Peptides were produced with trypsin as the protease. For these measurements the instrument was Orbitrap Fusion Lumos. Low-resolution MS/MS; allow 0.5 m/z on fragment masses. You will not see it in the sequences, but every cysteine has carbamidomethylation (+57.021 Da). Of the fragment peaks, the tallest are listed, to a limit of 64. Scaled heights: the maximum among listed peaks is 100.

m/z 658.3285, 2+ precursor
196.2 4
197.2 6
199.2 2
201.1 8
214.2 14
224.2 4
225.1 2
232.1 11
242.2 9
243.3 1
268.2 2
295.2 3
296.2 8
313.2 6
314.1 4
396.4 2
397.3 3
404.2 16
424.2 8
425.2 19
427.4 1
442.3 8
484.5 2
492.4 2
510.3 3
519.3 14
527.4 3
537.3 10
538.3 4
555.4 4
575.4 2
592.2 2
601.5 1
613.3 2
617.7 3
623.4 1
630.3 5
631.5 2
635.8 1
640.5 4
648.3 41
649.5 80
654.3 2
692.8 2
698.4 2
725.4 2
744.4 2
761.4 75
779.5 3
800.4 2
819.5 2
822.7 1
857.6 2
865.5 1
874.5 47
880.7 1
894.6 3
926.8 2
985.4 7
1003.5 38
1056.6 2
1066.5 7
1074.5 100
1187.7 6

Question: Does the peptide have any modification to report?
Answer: None.

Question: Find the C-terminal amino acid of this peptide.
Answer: R (arginine).

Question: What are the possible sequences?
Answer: QLAEIIEDGDGR 99%

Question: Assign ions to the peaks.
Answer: y2 232.1, y4 404.2, y5 519.3, y6 648.3, y7 761.4, y8 874.5, y9 1003.5, y10 1074.5, y11 1187.7, b2 242.2, b3 313.2, b4 442.3, b5 555.4, y6-H2O 630.3, y7-NH3 744.4, y9-H2O 985.4, b2-H2O 224.2, b3-H2O 295.2, b3-NH3 296.2, b4-H2O 424.2, b4-NH3 425.2, b5-H2O 537.3, b7-H2O 779.5, b8-H2O 894.6, b10-H2O 1066.5, a5 527.4, a6 640.5, a2 or y2-H2O 214.2, p-H2O²⁺ 649.5, y6-H2O 13C 631.5

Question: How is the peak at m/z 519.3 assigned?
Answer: The signal at m/z 519.3 is annotated y5: the last 5 residues (DGDGR), charge 1+.

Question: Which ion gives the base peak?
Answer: The ion y10 gives the peak at m/z 1074.5; it corresponds to the last 10 residues (AEIIEDGDGR), charge 1+.

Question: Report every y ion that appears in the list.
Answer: y2, y4, y5, y6, y7, y8, y9, y10 and y11.